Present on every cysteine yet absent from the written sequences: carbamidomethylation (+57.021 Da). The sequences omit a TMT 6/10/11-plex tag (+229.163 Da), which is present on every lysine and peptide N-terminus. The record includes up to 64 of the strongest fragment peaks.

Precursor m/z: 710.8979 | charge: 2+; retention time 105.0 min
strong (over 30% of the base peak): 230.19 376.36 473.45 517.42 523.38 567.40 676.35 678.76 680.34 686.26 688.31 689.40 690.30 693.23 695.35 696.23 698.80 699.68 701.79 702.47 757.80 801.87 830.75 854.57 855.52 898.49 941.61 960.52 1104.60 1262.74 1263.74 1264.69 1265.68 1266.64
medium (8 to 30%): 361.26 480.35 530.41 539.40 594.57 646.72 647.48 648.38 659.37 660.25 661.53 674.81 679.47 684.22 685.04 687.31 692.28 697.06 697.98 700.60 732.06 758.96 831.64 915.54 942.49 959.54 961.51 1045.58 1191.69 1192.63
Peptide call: SYSPYAFK [very strong, 99%]
PTMs: only the fixed ones | Molecular formula: C63[13C]8H103N11[15N]2O17 | Precursor error: +0.6 ppm | Share of listed intensity explained: 28% | Backbone bonds with an ion: 6 of 7 | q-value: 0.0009 | Precursor neutral mass: 1419.781 Da
Fragment matches:
- 854.57: y5
- 567.40: b3
- 701.79: precursor-H2O^2
- 855.52: y5 isotope
- 941.61: y6
- 523.38: y2
- 376.36: y1
- 898.49: b6
- 1104.60: y7
- 480.35: b2
- 1045.58: b7
- 594.57: y3
- 942.49: y6 isotope
- 539.40: a3

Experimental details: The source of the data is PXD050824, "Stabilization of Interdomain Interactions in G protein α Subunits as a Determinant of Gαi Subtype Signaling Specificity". organism=Homo sapiens. Cleaved with trypsin. Spectra from Orbitrap Fusion, fragmentation method CID. MS2 resolution: low (0.5 m/z tolerance).